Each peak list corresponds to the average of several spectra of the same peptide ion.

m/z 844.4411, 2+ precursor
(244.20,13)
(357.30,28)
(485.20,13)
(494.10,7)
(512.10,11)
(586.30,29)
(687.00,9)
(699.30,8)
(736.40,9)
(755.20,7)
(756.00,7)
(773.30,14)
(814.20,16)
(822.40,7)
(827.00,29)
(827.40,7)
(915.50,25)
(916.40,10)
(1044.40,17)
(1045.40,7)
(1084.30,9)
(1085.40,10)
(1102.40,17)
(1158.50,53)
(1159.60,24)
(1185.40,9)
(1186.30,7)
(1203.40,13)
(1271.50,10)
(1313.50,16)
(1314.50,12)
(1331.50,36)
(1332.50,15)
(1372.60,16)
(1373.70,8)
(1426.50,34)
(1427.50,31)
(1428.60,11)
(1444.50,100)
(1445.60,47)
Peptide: DTVTLNETDLTQIPK
Reliability: 99%
PTMs: none; Elemental formula: C72H122N18O28; Monoisotopic mass: 1686.8676 Da; Residues whose order the peaks leave open: D1-T2, P14-K15
Peak annotations: y2 (244.20); y3 (357.30); y4 (485.20); b5-H2O (512.10); y5 (586.30); y12^2+ (687.00); y6 (699.30); y13^2+ (736.40); b7-H2O (755.20); b7 (773.30); y7 (814.20); y8 (915.50); y8 isotope (916.40); y9 (1044.40); y9 isotope (1045.40); b10-H2O (1084.30); b10-NH3 (1085.40); b10 (1102.40); y10 (1158.50); y10 isotope (1159.60); b11-H2O (1185.40); b11 (1203.40); y11 (1271.50); b12-H2O (1313.50); b12 (1331.50); b12 isotope (1332.50); y12 (1372.60); y12 isotope (1373.70); b13-H2O (1426.50); b13-H2O isotope (1427.50); b13 (1444.50); b13 isotope (1445.60)

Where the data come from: In terms of species, the sample is from Escherichia coli. Note that fragmentation was by CID. Fragment masses are of low resolution, good to about 0.5 m/z.